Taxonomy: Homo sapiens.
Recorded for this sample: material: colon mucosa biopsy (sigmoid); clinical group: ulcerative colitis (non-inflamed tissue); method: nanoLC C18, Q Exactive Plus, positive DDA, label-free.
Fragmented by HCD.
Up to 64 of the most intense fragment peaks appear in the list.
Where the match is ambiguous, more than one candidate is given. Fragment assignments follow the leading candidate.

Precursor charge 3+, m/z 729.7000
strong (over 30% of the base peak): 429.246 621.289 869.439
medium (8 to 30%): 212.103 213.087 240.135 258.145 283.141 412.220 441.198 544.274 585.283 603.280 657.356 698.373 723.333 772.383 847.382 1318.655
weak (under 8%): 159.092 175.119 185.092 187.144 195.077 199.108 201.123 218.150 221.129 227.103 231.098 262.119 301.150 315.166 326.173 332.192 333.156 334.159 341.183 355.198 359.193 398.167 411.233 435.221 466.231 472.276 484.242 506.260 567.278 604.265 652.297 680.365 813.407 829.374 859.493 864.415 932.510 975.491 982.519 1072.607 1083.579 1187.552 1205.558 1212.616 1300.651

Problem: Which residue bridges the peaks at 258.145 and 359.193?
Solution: The gap comes to 101.048. The residue that fits is threonine (T), residue mass 101.048.

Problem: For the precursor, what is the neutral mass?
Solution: With 1.00728 as the proton mass, (m/z − 1.00728) × 3 = 2186.078 Da.

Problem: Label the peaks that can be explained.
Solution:
y2 +AK: 218.150
y3 +N: 332.192
y4 +P: 429.246
y5 +D: 544.274
y6 +I: 657.356
y7 +D: 772.383
y8 +P: 869.439
y8^2+: 435.221
y9 +I: 982.519
y10 +T: 1083.579
y11 +E: 1212.616
b2 +KE: 258.145
b3 +T: 359.193
b4 +F: 506.260
b5 +D: 621.289
b7 +PE: 847.382
b8 +K: 975.491
b10 +ET: 1205.558
b11 +I: 1318.655
y2-NH3: 201.123
y3-NH3: 315.166
y4-H2O: 411.233
y4-NH3: 412.220
b2-H2O: 240.135
b3-H2O: 341.183
b5-NH3: 604.265
b7-H2O: 829.374
b10-H2O: 1187.552
b11-H2O: 1300.651
b14-H2O^2+: 813.407
int(DP-CO): 185.092
int(PE-CO): 199.108
int(PN): 212.103
int(DP): 213.087
int(PE): 227.103
int(ET): 231.098
int(PNA): 283.141
int(IPD): 326.173
int(PEK): 355.198
int(DPNA): 398.167
int(PDID): 441.198
int(KETI): 472.276
int(PEKE): 484.242
int(PDIDPN): 652.297
int(PEKETI): 698.373

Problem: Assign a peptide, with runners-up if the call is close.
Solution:
  KETFDPEKETIPDIDPNAK - very high

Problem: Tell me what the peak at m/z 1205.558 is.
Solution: At m/z 1205.558: b10, corresponding to the first 10 residues (KETFDPEKET), charge 1+.

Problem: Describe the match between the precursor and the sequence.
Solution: The theoretical m/z is 729.6987, which gives an error of +1.8 ppm.